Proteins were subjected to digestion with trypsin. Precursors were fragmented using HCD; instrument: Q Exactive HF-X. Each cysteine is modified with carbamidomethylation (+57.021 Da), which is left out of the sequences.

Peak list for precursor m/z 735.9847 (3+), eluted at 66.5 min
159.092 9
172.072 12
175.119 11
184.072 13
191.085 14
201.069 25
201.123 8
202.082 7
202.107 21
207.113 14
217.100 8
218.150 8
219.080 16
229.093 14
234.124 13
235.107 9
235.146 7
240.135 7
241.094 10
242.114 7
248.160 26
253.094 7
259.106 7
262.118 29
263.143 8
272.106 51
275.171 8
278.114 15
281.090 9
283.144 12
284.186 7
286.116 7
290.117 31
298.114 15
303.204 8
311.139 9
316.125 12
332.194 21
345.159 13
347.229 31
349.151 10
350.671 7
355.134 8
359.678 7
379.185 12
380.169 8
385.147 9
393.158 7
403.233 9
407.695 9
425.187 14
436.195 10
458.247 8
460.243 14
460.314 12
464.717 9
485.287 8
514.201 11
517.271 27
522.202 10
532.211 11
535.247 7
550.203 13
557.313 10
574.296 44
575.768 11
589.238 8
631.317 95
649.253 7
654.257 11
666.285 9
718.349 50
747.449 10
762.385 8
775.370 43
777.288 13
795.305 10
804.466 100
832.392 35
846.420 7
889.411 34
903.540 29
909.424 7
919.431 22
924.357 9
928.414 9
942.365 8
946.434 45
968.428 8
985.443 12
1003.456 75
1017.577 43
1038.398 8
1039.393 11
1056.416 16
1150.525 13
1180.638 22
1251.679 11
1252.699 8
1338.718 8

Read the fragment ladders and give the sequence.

The precursor at m/z 735.9847, charge 3+, has a neutral mass of 2204.932 Da.

y series read C-terminus first; origin at water plus a proton (19.018):
y2 218.150: +199.132 = a gap consistent with A + K
y3 275.171: +57.021 = G
y4 332.194: +57.023 = G
y5 403.233: +71.039 = A
y? 517.271: +114.038 = possibly N, or G + G
y? 574.296: +57.025 = G
y? 631.317: +57.021 = G
y? 718.349: +87.032 = S
y? 775.370: +57.021 = G
y? 832.392: +57.022 = G
y? 889.411: +57.019 = G
y? 946.434: +57.023 = G
y? 1003.456: +57.022 = G
y? 1150.525: +147.069 = F
Gap from the last y ion to MH+: 1055.41 = a gap (residues unknown)

b ladder as read from the N-terminus, with a proton (1.007) as the base:
b? 172.072: +171.065 = a gap consistent with G + N
b? 229.093: +57.021 = G
b? 316.125: +87.032 = S
b? 795.305: +479.180 = a gap (residues unknown)
b? 1056.416: +261.111 = a gap consistent with F + N

These singly charged ions give only part of the sequence: [171.065]GS[479.180][261.111]FGGGGGSGG[114.038]AGG[199.132].

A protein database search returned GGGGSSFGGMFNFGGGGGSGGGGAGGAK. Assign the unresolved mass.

GGG weighs 171.064, for the gap of 171.065.
SFGGM weighs 479.184, for the gap of 479.180.
FN weighs 261.111, for the gap of 261.111.
GG weighs 114.043, for the gap of 114.038.
AK weighs 199.132, for the gap of 199.132.
Its calculated mass is 2204.929 Da, and the precursor gives 2204.932.

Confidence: confident
Annotated peaks: 218.15 y2, 275.17 y3, 332.19 y4, 403.23 y5, 517.27 y7, 574.30 y8, 631.32 y9, 718.35 y10, 359.68 y10++, 775.37 y11, 832.39 y12, 889.41 y13, 946.43 y14, 1003.46 y15, 1150.53 y16, 575.77 y16++, 172.07 b3, 229.09 b4, 316.13 b5, 795.31 b10, 1056.42 b12, 201.12 y2-NH3, 350.67 y10-H2O++, 379.19 y11-H2O++, 407.70 y12-H2O++, 928.41 y14-H2O, 464.72 y14-H2O++, 985.44 y15-H2O, 298.11 b5-H2O, 385.15 b6-H2O, 532.21 b7-H2O, 589.24 b8-H2O, 1039.39 b12-NH3, 184.07 int GGS-H2O, 202.08 int GGS, 207.11 int SF-CO, 234.12 int FN-CO, 235.11 int SF, 259.11 int GGGS, 262.12 int FN, 349.15 int SFGG, 393.16 int MFN